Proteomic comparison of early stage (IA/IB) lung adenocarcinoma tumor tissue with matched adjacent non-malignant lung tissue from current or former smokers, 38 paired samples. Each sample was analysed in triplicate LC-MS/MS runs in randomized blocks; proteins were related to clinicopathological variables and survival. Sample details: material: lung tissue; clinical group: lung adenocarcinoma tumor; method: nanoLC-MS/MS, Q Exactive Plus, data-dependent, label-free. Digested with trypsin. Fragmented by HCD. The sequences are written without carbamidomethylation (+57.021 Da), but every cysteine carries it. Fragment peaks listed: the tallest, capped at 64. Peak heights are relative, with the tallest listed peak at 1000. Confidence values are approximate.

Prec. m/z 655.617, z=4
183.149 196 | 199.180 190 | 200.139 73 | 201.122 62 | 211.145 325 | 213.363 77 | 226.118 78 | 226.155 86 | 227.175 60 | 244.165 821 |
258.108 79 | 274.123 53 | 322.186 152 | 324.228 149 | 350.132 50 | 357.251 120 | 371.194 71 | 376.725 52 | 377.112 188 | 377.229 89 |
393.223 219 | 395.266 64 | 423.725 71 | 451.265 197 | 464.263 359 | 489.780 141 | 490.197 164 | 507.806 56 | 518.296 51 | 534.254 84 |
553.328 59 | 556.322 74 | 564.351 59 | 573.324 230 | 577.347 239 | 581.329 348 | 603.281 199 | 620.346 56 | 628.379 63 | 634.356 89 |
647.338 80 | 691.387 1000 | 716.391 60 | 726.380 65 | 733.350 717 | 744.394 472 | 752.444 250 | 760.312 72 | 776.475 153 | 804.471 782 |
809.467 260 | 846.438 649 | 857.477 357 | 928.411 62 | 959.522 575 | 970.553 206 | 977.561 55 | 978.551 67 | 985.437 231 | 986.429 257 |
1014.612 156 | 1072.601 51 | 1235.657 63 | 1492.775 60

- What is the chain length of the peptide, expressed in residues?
  Number of residues: 25.

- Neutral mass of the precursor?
  The calculation (m/z − 1.00728) × 4 returns 2618.439 Da.

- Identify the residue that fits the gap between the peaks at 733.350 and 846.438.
  The gap is 113.088, which matches leucine or isoleucine (L/I), residue mass 113.084.

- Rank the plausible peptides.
  ALHAAIGGIPLLAGEYIILCSEIPK, confident, 99%

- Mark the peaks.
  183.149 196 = internal-IP-CO | 199.180 190 = internal-LL-CO | 200.139 73 = unknown | 201.122 62 = unknown | 211.145 325 = internal-IP | 213.363 77 = unknown | 226.118 78 = unknown | 226.155 86 = y2-H2O | 227.175 60 = internal-LL | 244.165 821 = y2 |
258.108 79 = internal-AGE | 274.123 53 = internal-LC | 322.186 152 = b3 | 324.228 149 = internal-IPL | 350.132 50 = internal-GEY | 357.251 120 = y3 | 371.194 71 = internal-LAGE | 376.725 52 = unknown | 377.112 188 = internal-CSE | 377.229 89 = unknown |
393.223 219 = b4 | 395.266 64 = internal-PLLA | 423.725 71 = y7++ | 451.265 197 = b10++ | 464.263 359 = b5 | 489.780 141 = unknown | 490.197 164 = internal-LCSE | 507.806 56 = b11++ | 518.296 51 = unknown | 534.254 84 = unknown |
553.328 59 = unknown | 556.322 74 = unknown | 564.351 59 = b12++ | 573.324 230 = y5 | 577.347 239 = b6 | 581.329 348 = internal-PLLAGE | 603.281 199 = unknown | 620.346 56 = unknown | 628.379 63 = b14++ | 634.356 89 = b7 |
647.338 80 = unknown | 691.387 1000 = b8 | 716.391 60 = unknown | 726.380 65 = unknown | 733.350 717 = y6 | 744.394 472 = unknown | 752.444 250 = unknown | 760.312 72 = unknown | 776.475 153 = a9 | 804.471 782 = b9 |
809.467 260 = unknown | 846.438 649 = y7 | 857.477 357 = unknown | 928.411 62 = unknown | 959.522 575 = y8 | 970.553 206 = unknown | 977.561 55 = unknown | 978.551 67 = unknown | 985.437 231 = unknown | 986.429 257 = unknown |
1014.612 156 = b11 | 1072.601 51 = y9 | 1235.657 63 = y10 | 1492.775 60 = y13

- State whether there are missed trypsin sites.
  No missed sites.

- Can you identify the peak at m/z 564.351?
  The identity of the m/z 564.351 peak is b12++: the first 12 residues (ALHAAIGGIPLL), charge 2+.

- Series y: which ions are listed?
  y2, y3, y5, y6, y7, y8, y9, y10 and y13.

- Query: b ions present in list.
  b3, b4, b5, b6, b7, b8, b9, b10, b11, b12 and b14.